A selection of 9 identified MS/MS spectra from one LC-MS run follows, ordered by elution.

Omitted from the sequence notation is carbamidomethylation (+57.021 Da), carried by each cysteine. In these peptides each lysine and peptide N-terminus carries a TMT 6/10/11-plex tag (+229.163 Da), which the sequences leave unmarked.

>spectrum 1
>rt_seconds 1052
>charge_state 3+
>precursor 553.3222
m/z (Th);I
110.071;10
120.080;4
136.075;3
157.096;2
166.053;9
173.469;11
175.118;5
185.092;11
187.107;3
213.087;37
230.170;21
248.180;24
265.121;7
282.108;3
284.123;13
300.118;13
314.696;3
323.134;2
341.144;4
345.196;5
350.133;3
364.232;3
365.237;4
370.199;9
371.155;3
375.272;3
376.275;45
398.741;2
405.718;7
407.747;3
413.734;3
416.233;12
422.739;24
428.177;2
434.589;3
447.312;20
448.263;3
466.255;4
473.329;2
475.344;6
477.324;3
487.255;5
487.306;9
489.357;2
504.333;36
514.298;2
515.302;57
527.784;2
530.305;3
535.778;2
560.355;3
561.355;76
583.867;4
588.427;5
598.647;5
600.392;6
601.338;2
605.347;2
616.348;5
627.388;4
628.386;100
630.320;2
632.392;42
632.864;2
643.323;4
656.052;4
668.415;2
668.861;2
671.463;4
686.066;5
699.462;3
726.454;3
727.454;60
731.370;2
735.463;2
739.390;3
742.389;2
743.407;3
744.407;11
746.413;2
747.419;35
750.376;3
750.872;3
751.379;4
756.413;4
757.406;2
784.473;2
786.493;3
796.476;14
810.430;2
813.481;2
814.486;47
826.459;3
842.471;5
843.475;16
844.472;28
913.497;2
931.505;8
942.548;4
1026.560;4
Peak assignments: y1 376.28, y2 447.31, y3 504.33, y4 561.36, y5 632.39, y6 747.42, y7 844.47, y7^2 422.74, y8 931.51, y8^2 466.26, b1 345.20, b2 416.23, b3 515.30, b4 628.39, b5 727.45, b6 814.49, b8 1026.56, y7-H2O 826.46, y7-H2O^2 413.73, y8-H2O 913.50, b6-H2O 796.48, a3 487.31, a4 600.39, a5 699.46, a6 786.49, internal SP-CO 157.10, internal SP 185.09, internal VS 187.11, internal PD 213.09, internal SPD-H2O 282.11, internal PDA 284.12, internal SPD 300.12, internal PDAG 341.14, internal SPDA 371.16, tag ion 230.17
Best candidate: DAVIVSPDAGGAK
Match confidence: secure, 99%
Molecular formula: C67[13C]8H126N16[15N]2O23
Protein: ribose-phosphate diphosphokinase (CTHT_0066300, G0SGH0)

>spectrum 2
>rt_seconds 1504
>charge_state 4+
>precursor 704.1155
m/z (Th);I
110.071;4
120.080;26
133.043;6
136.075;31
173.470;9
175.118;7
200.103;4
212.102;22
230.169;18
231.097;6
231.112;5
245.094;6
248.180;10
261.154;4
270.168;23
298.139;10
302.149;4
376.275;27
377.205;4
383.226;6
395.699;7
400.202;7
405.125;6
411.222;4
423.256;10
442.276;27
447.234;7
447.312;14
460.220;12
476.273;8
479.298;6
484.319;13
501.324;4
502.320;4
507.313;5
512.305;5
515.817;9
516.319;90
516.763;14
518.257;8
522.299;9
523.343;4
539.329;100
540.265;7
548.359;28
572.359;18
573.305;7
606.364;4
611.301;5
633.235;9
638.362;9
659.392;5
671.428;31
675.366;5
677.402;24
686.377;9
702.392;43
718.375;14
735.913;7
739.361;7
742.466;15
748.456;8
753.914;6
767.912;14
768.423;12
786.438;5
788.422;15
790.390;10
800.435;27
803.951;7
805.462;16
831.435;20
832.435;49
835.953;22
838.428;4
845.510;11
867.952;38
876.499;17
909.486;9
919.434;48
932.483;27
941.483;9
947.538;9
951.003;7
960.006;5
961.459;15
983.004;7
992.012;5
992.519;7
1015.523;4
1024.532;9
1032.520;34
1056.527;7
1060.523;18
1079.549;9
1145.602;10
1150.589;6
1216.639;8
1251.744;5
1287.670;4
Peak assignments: y1 175.12, y4 442.28, y5 539.33, y5^2 270.17, y6 702.39, y7 831.44, y8 932.48, y9 1079.55, y10 1150.59, b1 377.21, b2 476.27, b5^2 516.32, b7^2 638.36, b8^2 718.38, b9^2 767.91, b10^2 832.44, b11^2 867.95, b12^2 941.48, b13^2 992.01, b14^2 1056.53, y5-NH3 522.30, b5-H2O^2 507.31, b13-H2O^2 983.00, internal TE 231.10, internal PM[+15.9949] 245.09, internal PM[+15.9949]C 405.13, internal PM[+15.9949]CVE 633.24, Imm-F 120.08, Imm-C(cam) 133.04, Imm-Y 136.08, tag ion 230.17, b13^2 13C 992.52
Best candidate: M[+15.9949]VPTKPM[+15.9949]CVEAFTEYPPLGR
Match confidence: secure, 99%
Molecular formula: C120[13C]8H203N27[15N]2O35S3
Protein: Elongation factor 1-alpha (CTHT_0012210, G0S136)

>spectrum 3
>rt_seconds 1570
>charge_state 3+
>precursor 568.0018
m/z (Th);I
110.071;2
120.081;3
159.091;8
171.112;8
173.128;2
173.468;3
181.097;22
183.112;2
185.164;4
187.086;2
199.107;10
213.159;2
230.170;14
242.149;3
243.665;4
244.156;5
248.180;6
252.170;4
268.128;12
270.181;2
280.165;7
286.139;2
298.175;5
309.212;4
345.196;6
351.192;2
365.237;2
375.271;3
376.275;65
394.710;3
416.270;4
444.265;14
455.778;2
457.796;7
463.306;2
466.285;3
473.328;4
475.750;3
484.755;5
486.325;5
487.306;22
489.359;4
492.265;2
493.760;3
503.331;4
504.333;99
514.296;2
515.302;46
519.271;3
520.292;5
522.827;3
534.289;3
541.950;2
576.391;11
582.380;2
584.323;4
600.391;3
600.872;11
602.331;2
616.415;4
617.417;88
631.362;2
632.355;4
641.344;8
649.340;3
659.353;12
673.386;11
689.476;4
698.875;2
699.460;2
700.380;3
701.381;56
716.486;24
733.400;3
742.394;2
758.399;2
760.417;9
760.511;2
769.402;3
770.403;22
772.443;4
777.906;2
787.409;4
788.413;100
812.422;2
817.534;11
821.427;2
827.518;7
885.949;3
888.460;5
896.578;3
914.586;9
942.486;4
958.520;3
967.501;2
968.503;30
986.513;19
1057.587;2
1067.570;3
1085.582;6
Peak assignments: y1 376.28, y2 504.33, y3 617.42, y3^2 309.21, y4 716.49, y5 817.53, y6 914.59, y6^2 457.80, b1 345.20, b2 444.27, b3 515.30, b4 701.38, b5 788.41, b7 986.51, b8 1085.58, y2-H2O 486.33, y2-NH3^2 244.16, y3-NH3 600.39, y4-NH3 699.46, y6-H2O 896.58, b5-H2O 770.40, b7-H2O 968.50, b8-H2O 1067.57, a2 416.27, a3 487.31, a4 673.39, a5 760.42, a7 958.52, a8 1057.59, internal VA 171.11, internal PT-H2O 181.10, internal VL-CO 185.16, internal PT 199.11, internal VL 213.16, internal LQ 242.15, internal SPT-H2O 268.13, internal PTV-H2O 280.17, internal SPT 286.14, internal PTV 298.18, Imm-W 159.09, tag ion 230.17
Best candidate: DVAWSPTVLQK
Match confidence: secure, 99%
Molecular formula: C73[13C]8H130N16[15N]2O21
Protein: Protein transport protein SEC13 (SEC13, G0SA60)

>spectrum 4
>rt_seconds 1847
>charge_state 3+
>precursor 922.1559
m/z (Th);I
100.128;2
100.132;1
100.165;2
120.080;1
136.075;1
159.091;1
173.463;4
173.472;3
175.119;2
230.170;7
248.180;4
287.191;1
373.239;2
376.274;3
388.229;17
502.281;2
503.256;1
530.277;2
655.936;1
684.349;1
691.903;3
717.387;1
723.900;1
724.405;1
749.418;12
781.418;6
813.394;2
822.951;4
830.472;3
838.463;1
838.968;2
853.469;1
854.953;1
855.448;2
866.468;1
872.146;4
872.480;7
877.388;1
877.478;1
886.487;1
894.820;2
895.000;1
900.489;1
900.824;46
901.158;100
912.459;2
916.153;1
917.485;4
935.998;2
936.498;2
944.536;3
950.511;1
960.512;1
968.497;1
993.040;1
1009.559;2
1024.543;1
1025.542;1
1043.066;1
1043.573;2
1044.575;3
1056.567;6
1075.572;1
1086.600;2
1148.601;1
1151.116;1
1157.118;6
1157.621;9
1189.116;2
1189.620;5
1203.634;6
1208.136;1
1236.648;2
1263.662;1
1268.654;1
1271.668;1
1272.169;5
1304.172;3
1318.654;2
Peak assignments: y1 175.12, y4 388.23, y5 503.26, y7 717.39, y8 830.47, y10 1056.57, y11 1203.63, y12 1318.65, y13^2 838.46, y14^2 895.00, y15^2 944.54, y17^2 1044.58, b1 287.19, b3 530.28, b6 877.39, b9^2 723.90, b10^2 781.42, b11^2 854.95, b14^2 1024.54, b17^2 1189.12, y14-NH3^2 886.49, b5-CH4SO 684.35, b6-CH4SO 813.39, b7-CH4SO 912.46, b8-CH4SO 1025.54, a2 373.24, a3 502.28, precursor-CH4SO^3 900.82, precursor-H2O^3 916.15, Imm-F 120.08, tag ion 230.17, b9^2 13C 724.41, y13^2 13C 838.97, b11^2 13C 855.45, precursor-CH4SO^3 13C 901.16, b17^2 13C 1189.62
Best candidate: GNEM[+15.9949]AEVLKDFPELTIDVGGR
Match confidence: secure, 99%
Molecular formula: C115[13C]8H200N28[15N]2O39S
Protein: V-type proton ATPase catalytic subunit A (CTHT_0027860, G0S792)

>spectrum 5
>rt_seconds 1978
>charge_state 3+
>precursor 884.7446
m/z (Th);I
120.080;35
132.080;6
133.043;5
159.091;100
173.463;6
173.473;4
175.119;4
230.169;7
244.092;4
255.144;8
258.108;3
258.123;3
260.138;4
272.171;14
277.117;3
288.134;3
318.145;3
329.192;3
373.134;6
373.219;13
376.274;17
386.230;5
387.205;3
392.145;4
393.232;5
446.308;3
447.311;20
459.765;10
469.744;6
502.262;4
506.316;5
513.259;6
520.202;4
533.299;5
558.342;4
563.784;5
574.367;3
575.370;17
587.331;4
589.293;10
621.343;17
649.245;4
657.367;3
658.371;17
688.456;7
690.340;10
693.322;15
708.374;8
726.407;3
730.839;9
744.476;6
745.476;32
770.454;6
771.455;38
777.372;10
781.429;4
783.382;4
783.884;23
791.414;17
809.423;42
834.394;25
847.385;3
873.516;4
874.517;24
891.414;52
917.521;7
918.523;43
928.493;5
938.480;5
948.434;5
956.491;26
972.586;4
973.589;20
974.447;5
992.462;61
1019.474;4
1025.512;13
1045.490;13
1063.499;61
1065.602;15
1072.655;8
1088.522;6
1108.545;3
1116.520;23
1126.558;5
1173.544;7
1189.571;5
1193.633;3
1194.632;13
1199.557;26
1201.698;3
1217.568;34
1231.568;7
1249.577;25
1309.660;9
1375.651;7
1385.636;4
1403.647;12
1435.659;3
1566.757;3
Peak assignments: y1 175.12, y2 272.17, y3 373.22, y4 502.26, y5 589.29, y6 690.34, y7 777.37, y8 834.39, y9 891.41, y10 992.46, y11 1063.50, y12 1249.58, y13 1435.66, b1 393.23, b2 506.32, b3 621.34, b4 708.37, b5 809.42, b6 956.49, b7 1116.52, b8 1217.57, b9 1403.65, y2-NH3 255.14, y10-H2O 974.45, y11-H2O 1045.49, y12-H2O 1231.57, b5-H2O 791.41, b6-H2O 938.48, b8-H2O 1199.56, b9-H2O 1385.64, a5 781.43, a6 928.49, a7 1088.52, a8 1189.57, a9 1375.65, internal WA 258.12, internal TW-CO 260.14, internal TW 288.13, Imm-F 120.08, Imm-C(cam) 133.04, Imm-W 159.09, tag ion 230.17
Best candidate: YLDSTFCTWWATGGSTSETPR
Match confidence: secure, 99%
Molecular formula: C115[13C]4H171N28[15N]O38S
Protein: Trehalase (CTHT_0056580, G0SCB0)

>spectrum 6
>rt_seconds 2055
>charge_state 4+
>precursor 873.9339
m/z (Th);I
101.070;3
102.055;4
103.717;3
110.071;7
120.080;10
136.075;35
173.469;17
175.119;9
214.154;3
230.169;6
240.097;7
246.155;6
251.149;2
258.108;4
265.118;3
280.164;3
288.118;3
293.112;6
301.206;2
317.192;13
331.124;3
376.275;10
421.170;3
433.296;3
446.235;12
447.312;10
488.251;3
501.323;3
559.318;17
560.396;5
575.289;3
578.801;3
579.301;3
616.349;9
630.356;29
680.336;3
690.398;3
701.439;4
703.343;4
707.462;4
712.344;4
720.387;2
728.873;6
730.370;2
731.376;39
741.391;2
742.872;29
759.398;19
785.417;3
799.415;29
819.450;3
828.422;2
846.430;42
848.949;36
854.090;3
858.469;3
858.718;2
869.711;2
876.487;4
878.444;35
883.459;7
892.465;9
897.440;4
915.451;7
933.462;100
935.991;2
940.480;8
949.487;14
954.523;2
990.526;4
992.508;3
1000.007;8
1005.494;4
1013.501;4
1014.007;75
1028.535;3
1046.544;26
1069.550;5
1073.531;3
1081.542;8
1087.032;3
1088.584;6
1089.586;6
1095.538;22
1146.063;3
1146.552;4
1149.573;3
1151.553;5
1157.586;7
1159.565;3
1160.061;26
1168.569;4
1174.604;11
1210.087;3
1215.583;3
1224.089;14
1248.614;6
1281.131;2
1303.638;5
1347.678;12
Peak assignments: y1 175.12, y2 246.16, y3 317.19, y4 446.24, y5 559.32, y5^2 280.16, y6 630.36, y7 759.40, y8 846.43, y9 933.46, y10 1046.54, y11 1174.60, y12 1303.64, y19^2 1073.53, b1 301.21, b3 501.32, b4 616.35, b5 731.38, b6 878.44, b8 1088.58, b9 1248.61, b10 1347.68, b11^2 742.87, b12^2 799.42, b13^2 848.95, b14^2 892.47, b15^2 949.49, b16^2 1014.01, b17^2 1095.54, b18^2 1160.06, b19^2 1224.09, y7-H2O 741.39, y8-H2O 828.42, y9-H2O 915.45, y10-H2O 1028.54, y11-NH3 1157.59, y11-H2O^2 578.80, b14-H2O^2 883.46, b15-H2O^2 940.48, b16-NH3^2 1005.49, b17-NH3^2 1087.03, b18-NH3^2 1151.55, b19-NH3^2 1215.58, internal EQ-H2O 240.10, internal HL 251.15, internal EQ 258.11, internal EY-CO 265.12, internal SEA 288.12, internal EY 293.11, internal SNE 331.12, internal YEQ 421.17, internal PLCVHL 720.39, Imm-Q 101.07, Imm-E 102.06, Imm-H 110.07, Imm-F 120.08, Imm-Y 136.08, tag ion 230.17, y11-H2O^2 13C 579.30, b8 13C 1089.59
Best candidate: ATVDDFPLCVHLVSNEYEQLSSEALEAAR
Match confidence: secure, 99%
Molecular formula: C149[13C]4H239N38[15N]O52S
Protein: 60S ribosomal protein L10-like protein (CTHT_0063830, G0SEI1)

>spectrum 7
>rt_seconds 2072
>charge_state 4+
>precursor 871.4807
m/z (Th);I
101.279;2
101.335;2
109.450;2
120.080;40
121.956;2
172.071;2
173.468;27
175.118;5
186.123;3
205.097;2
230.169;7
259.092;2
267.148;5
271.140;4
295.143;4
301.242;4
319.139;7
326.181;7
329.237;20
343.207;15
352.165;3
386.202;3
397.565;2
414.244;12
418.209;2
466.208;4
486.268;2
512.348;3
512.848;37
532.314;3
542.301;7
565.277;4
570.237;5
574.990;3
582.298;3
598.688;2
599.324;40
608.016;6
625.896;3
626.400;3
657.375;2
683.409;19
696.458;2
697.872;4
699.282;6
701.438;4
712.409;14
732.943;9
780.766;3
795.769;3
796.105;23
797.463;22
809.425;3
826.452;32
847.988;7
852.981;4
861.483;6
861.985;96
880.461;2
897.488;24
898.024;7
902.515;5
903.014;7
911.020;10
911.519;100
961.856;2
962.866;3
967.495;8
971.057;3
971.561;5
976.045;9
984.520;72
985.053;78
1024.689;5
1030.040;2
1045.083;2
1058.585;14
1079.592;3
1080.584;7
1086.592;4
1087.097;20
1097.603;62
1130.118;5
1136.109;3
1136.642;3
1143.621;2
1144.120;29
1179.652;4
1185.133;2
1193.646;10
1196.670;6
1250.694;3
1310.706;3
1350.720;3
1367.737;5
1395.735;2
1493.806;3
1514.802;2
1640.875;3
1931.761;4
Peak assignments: y1 175.12, y3 343.21, y4 414.24, y5 542.30, y6 599.32, y7 712.41, y8 826.45, y9 897.49, y10 984.52, y11 1097.60, y12 1196.67, y13 1310.71, y14 1367.74, y15 1514.80, b1 329.24, b5 1024.69, b5^2 512.85, b7^2 625.90, b8^2 683.41, b9^2 732.94, b10^2 797.46, b11^2 861.99, b12^2 911.52, b13^2 985.05, b14^2 1058.59, b15^2 1087.10, b16^2 1144.12, b17^2 1193.65, y3-NH3 326.18, y6-NH3 582.30, y8-NH3 809.43, y9-NH3 880.46, y10-NH3 967.50, y11-H2O 1079.59, y11-NH3 1080.58, y12-NH3 1179.65, y14-NH3 1350.72, b11-H2O^2 852.98, b12-H2O^2 902.52, b13-H2O^2 976.05, b17-NH3^2 1185.13, a1 301.24, internal GN 172.07, internal FG 205.10, internal EE 259.09, internal FF-CO 267.15, internal GNV 271.14, internal FF 295.14, internal FGN 319.14, internal FFG 352.17, internal LSAN 386.20, internal FGNV 418.21, internal FFGN 466.21, internal PEDVE 570.24, internal PQIK 696.46, internal PEDVEE 699.28, Imm-F 120.08, tag ion 230.17, b7^2 13C 626.40, b12-H2O^2 13C 903.01
Best candidate: VPQIKPEDVEEVFFGNVLSANLGQAPAR
Match confidence: secure, 99%
Molecular formula: C152[13C]8H254N38[15N]2O46
Protein: acetyl-CoA C-acetyltransferase (CTHT_0054890, G0SBV1)

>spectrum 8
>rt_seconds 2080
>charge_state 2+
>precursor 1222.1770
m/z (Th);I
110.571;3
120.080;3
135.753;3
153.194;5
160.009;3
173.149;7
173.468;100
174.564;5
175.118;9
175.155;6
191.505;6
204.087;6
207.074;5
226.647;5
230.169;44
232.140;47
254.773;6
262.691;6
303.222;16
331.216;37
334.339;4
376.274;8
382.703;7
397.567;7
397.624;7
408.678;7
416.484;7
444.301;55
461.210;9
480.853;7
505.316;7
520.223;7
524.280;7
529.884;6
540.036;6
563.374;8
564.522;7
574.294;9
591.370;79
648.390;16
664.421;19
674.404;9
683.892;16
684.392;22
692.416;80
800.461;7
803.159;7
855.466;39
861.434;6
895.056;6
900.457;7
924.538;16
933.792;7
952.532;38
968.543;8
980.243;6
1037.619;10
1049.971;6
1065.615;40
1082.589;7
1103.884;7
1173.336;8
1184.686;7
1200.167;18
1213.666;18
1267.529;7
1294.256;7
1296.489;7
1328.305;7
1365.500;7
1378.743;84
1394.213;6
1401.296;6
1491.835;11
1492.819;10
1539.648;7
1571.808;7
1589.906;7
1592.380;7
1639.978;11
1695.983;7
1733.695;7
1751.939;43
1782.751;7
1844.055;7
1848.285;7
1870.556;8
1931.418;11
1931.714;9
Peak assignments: y1 175.12, y2 232.14, y4 461.21, y5 574.29, y8 855.47, y9 968.54, y10 1082.59, y13 1378.74, y14 1491.84, y16 1751.94, b1 331.22, b2 444.30, b3 591.37, b4 692.42, b6 952.53, b7 1065.62, b4-H2O 674.40, a1 303.22, a3 563.37, a4 664.42, a6 924.54, a7 1037.62, precursor-NH3^2 1213.67, internal PQANL 524.28, Imm-F 120.08, tag ion 230.17
Best candidate: TLFTPYLPQANLPALLNDGR
Match confidence: secure, 99%
Molecular formula: C110[13C]4H180N27[15N]O31
Protein: RNB domain-containing protein (CTHT_0027950, G0S7F4)

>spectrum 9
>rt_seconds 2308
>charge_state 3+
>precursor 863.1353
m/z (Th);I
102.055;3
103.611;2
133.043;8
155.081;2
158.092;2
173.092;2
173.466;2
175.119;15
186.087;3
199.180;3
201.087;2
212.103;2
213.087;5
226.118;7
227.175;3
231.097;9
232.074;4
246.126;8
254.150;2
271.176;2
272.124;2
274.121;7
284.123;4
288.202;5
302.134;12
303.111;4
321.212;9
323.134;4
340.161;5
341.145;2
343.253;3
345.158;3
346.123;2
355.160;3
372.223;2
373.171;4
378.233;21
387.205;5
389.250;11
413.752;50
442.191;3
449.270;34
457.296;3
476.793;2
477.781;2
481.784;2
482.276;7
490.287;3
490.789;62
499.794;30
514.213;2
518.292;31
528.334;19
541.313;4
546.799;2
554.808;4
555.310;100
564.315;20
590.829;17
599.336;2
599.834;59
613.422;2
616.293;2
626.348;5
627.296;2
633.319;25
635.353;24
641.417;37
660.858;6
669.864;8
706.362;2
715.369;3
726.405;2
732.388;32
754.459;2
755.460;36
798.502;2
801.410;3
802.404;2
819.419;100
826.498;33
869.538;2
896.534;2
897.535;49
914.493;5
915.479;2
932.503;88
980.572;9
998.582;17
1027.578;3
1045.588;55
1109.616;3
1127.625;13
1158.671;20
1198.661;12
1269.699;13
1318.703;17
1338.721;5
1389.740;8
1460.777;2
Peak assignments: y1 175.12, y2 288.20, y3 389.25, y4 518.29, y5 633.32, y6 732.39, y7 819.42, y8 932.50, y9 1045.59, y10 1158.67, y11 1318.70, y12 1389.74, y13 1460.78, b1 343.25, b2 457.30, b3 528.33, b4 641.42, b5 755.46, b6 826.50, b7 897.54, b8 998.58, b9 1127.63, b10 1198.66, b11 1269.70, y1-NH3 158.09, y2-NH3 271.18, y3-NH3 372.22, y5-NH3 616.29, y7-H2O 801.41, y8-H2O 914.49, y8-NH3 915.48, y9-H2O 1027.58, b8-H2O 980.57, b9-H2O 1109.62, a4 613.42, a6 798.50, a7 869.54, internal AT-H2O 155.08, internal AT 173.09, internal NA 186.09, internal LI-CO 199.18, internal EA 201.09, internal TE-H2O 213.09, internal LI 227.18, internal TE 231.10, internal AC 232.07, internal CL-CO 246.13, internal EAA 272.12, internal CL 274.12, internal ATE-H2O 284.12, internal ATE 302.13, internal AAC 303.11, internal ACL 345.16, internal DET 346.12, internal AATE 373.17, internal CLI 387.21, Imm-E 102.06, Imm-C(cam) 133.04
Best candidate: INAINAATEAACLILSVDETIR
Match confidence: secure, 99%
Molecular formula: C108[13C]4H192N29[15N]O37S
Protein: T-complex protein 1 subunit eta (CTHT_0018870, G0S2X8)

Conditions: The sample material stems from Thermochaetoides thermophila. Proteins were subjected to digestion with trypsin. Measured on Q Exactive Plus (HCD).